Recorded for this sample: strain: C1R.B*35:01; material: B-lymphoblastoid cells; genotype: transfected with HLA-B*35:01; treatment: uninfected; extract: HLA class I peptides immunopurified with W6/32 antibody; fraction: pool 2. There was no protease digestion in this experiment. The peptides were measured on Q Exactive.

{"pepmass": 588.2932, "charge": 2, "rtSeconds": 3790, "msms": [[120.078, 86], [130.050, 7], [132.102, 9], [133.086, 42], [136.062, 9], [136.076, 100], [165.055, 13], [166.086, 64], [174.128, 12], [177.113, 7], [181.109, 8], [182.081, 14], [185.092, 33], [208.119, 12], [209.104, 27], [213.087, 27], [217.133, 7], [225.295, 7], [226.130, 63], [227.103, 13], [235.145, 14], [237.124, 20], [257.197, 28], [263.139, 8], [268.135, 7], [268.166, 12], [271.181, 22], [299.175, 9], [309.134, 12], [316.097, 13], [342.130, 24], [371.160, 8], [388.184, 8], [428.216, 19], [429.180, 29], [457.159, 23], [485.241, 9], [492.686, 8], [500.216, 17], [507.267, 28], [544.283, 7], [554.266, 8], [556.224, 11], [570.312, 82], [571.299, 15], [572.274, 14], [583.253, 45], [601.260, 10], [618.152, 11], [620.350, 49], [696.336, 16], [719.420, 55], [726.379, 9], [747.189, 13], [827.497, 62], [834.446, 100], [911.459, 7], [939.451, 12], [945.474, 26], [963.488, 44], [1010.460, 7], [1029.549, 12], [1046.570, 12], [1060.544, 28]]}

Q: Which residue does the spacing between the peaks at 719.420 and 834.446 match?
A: Gap: 115.026 | Match: aspartate (D) | Residue mass: 115.027

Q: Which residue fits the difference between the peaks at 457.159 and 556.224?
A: The observed gap, 99.065, agrees with the residue mass of valine (V), 99.068.

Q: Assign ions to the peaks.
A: 166.086 [y1 +F], 237.124 [y2 +A], 507.267 [y4 +RN], 620.350 [y5 +I], 719.420 [y6 +V], 834.446 [y7 +D], 963.488 [y8 +E], 1060.544 [y9 +P], 213.087 [b2 +DP], 342.130 [b3 +E], 457.159 [b4 +D], 556.224 [b5 +V], 939.451 [b8 +IRN], 945.474 [y8-H2O], 185.092 [a2], 911.459 [a8], 227.103 [internal PE]

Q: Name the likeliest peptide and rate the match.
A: DPEDVIRNAF
Confidence: very strong, 99%

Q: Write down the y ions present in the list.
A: y1, y2, y4, y5, y6, y7, y8 and y9.

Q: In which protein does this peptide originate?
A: Myosin regulatory light polypeptide 9 (MYL9, P24844), residues 98 to 107; it is shared, with other genes numbering 2.